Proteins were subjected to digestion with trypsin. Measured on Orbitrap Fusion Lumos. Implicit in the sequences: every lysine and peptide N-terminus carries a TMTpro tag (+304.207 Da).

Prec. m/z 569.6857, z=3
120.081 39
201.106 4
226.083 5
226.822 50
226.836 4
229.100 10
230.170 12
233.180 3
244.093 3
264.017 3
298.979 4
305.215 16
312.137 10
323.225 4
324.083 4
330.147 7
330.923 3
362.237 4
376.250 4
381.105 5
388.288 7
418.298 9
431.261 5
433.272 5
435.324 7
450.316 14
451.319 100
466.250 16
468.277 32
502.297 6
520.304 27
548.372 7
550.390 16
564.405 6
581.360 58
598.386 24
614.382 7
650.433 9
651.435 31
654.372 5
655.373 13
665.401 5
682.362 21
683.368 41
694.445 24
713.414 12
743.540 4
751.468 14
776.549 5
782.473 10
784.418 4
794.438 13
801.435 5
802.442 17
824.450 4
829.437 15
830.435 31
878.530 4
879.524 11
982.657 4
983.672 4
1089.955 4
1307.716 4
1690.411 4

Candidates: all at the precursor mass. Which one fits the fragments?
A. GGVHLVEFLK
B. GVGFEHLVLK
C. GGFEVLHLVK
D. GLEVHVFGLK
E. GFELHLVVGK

The answer is B, GVGFEHLVLK.

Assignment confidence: 98%
Peak identities:
m/z 120.08: imm. F
m/z 305.22: tag ion
m/z 362.24: b1
m/z 451.32: y1
m/z 466.25: b6^2
m/z 564.41: y2
m/z 665.40: b4
m/z 776.55: y4
m/z 794.44: b5